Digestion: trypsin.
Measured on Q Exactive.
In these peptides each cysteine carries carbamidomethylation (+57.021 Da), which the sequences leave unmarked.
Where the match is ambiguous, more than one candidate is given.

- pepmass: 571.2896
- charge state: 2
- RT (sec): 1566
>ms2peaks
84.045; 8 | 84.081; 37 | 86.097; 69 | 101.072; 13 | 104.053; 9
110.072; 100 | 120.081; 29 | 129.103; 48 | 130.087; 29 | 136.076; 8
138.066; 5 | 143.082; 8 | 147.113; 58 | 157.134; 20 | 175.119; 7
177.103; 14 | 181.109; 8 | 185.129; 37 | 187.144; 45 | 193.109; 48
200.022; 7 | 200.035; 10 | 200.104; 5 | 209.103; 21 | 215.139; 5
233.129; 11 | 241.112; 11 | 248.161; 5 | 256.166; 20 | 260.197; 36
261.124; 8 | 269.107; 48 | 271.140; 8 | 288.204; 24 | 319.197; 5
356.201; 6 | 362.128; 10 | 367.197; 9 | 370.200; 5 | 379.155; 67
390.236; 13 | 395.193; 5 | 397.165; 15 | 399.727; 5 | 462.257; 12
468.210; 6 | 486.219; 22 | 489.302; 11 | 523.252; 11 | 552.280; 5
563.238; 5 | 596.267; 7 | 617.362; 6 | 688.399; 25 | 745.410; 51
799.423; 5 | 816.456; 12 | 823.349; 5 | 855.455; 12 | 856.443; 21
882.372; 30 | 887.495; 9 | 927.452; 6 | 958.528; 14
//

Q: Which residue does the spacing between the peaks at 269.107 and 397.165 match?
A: Spacing 128.058 -> glutamine (Q), residue mass 128.059.

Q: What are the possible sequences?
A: HMQPSVSDIK, 99%

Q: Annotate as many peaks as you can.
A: 147.113 y_1, 260.197 y_2, 462.257 y_4, 745.410 y_7, 269.107 b_2, 397.165 b_3, 882.372 b_8, 129.103 y_1-18, 130.087 y_1-17, 855.455 y_8-18, 856.443 y_8-17, 379.155 b_3-18, 563.238 b_5-18, 241.112 a_2, 486.219 PSVSD internal, 84.045 imm(Q-17), 84.081 imm(K-17), 86.097 imm(L/I), 101.072 imm(Q), 104.053 imm(M), 110.072 imm(H)
Probably mixed in: LAAAQAQVAATK/2 at m/z 571.83, with 185.129 b_2, 248.161 y_2, 256.166 b_3, 319.197 y_3, 390.236 y_4, 489.302 y_5, 617.362 y_6, 688.399 y_7, 816.456 y_8, 887.495 y_9, 958.528 y_10